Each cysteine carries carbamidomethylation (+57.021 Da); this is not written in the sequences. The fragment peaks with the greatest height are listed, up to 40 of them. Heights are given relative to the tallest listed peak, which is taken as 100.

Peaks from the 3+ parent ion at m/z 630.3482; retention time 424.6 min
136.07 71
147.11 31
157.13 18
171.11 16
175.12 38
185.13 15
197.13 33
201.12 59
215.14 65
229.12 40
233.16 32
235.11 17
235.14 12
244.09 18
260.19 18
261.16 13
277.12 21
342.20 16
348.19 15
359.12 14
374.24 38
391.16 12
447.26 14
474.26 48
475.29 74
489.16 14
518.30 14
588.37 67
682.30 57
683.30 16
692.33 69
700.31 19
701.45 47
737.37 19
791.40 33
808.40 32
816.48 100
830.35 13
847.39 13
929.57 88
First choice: EIVDNEFILDLLTNLK
Assignment confidence: confident
Modified residues: none; Monoisotopic mass: 1888.0193 Da; Precursor mass error: +1.8 ppm; Bond coverage: 11 of 15
Marked peaks: y1 = 147.11 | y2 = 260.19 | y3 = 374.24 | y4 = 475.29 | y5 = 588.37 | y6 = 701.45 | y7 = 816.48 | y8 = 929.57 | b3 = 342.20 | b6 = 700.31 | b7 = 847.39 | b6-H2O = 682.30 | b6-NH3 = 683.30 | b7-NH3 = 830.35 | a2 = 215.14 | internal-LD-CO = 201.12 | internal-LD = 229.12 | internal-FI-CO = 233.16 | internal-NE = 244.09 | internal-FI = 261.16 | internal-EF = 277.12 | internal-DNE = 359.12 | internal-NEF = 391.16
Apparently also in the isolation window: LAYVALDFEQEMQTAASSSSLEK (4+), giving b2 = 185.13 | b3 = 348.19 | b4 = 447.26 | b5 = 518.30 | y8 = 808.40

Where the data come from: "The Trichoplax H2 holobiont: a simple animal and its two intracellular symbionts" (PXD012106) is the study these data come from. Sample source (organism): Trichoplax sp. H2. Experimental condition: material: whole animals. Enzymatic digestion was performed using trypsin. Acquisition: HCD on Q Exactive.